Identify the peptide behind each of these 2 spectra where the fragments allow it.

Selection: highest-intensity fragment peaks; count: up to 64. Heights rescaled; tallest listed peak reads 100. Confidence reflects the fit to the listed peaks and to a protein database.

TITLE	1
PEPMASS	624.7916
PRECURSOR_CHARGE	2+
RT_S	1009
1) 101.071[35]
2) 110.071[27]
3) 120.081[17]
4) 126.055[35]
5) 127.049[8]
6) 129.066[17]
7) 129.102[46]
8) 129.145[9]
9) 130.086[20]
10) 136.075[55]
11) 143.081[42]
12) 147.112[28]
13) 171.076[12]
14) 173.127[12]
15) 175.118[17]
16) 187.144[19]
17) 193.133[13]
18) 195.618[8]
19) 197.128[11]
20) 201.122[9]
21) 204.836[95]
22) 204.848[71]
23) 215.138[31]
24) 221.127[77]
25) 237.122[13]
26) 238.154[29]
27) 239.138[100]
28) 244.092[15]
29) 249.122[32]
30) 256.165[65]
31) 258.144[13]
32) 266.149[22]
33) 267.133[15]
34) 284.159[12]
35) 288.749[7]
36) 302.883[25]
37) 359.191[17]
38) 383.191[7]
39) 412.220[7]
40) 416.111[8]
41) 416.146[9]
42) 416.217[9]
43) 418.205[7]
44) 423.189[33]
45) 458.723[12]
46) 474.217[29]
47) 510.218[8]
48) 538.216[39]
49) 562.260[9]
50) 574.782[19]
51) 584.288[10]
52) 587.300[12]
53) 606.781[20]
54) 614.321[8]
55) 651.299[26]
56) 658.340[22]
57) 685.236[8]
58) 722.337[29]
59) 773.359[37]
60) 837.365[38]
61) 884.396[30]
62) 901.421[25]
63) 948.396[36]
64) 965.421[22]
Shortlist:
1. [+42.0106]-QIQDAIDM[+15.9949]EK 80%
Annotated peaks: 101.071 = Imm-Q, 129.102 = y1-H2O, 130.086 = y1-NH3, 143.081 = a1, 147.112 = y1, 171.076 = b1, 256.165 = a2, 258.144 = y2-H2O, 266.149 = b2-H2O, 267.133 = b2-NH3, 284.159 = b2, 359.191 = y3-CH4SO, 412.220 = b3, 423.189 = y3, 474.217 = y4-CH4SO, 510.218 = b4-NH3, 538.216 = y4, 587.300 = y5-CH4SO, 651.299 = y5, 658.340 = y6-CH4SO, 722.337 = y6, 837.365 = y7, 901.421 = y8-CH4SO, 948.396 = y8-NH3, 965.421 = y8

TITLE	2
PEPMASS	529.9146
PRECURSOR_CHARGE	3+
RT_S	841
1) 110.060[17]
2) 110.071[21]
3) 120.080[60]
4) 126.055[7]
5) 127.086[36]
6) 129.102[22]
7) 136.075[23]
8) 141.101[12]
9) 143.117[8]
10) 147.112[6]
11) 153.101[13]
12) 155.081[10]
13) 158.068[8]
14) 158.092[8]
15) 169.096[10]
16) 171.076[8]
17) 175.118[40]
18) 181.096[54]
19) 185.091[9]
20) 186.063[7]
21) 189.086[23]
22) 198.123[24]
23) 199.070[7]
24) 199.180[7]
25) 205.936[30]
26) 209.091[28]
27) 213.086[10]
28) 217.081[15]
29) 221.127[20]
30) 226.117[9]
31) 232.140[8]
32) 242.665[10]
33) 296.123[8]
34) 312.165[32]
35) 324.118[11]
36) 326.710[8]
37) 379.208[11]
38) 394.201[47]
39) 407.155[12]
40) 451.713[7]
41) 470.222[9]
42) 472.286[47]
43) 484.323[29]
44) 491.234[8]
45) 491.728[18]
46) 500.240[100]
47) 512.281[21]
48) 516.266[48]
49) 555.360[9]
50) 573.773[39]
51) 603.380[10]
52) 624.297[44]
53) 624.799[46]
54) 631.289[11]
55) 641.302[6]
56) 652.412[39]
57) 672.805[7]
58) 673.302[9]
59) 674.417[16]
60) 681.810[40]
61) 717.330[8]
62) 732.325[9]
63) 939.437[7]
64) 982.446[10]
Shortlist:
1. [+26.0157]-QADTFPDRDHFGR 80%
Annotated peaks: 110.071 = Imm-H, 120.080 = Imm-F, 127.086 = a1, 155.081 = b1, 158.092 = y1-NH3, 175.118 = y1, 185.091 = internal-PD-CO, 189.086 = internal-DT-CO, 198.123 = a2, 199.070 = internal-DT-H2O, 209.091 = b2-NH3, 213.086 = internal-PD, 217.081 = internal-DT, 226.117 = b2, 232.140 = y2, 324.118 = b3-NH3, 379.208 = y3, 394.201 = y6 2+, 451.713 = y7 2+, 470.222 = b8-H2O 2+, 491.234 = y8-H2O 2+, 491.728 = y8-NH3 2+, 500.240 = y8 2+, 516.266 = y4, 573.773 = y9 2+, 624.297 = y10 2+, 624.799 = y10 2+ iso1, 631.289 = y5, 672.805 = y11-H2O 2+, 673.302 = y11-NH3 2+, 681.810 = y11 2+, 717.330 = y12 2+, 939.437 = b8-H2O, 982.446 = y8-NH3

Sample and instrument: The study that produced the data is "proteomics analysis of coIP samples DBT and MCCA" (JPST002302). Sample species: Mus musculus. enzyme=trypsin. The spectra come from Q Exactive, and fragmentation was by HCD.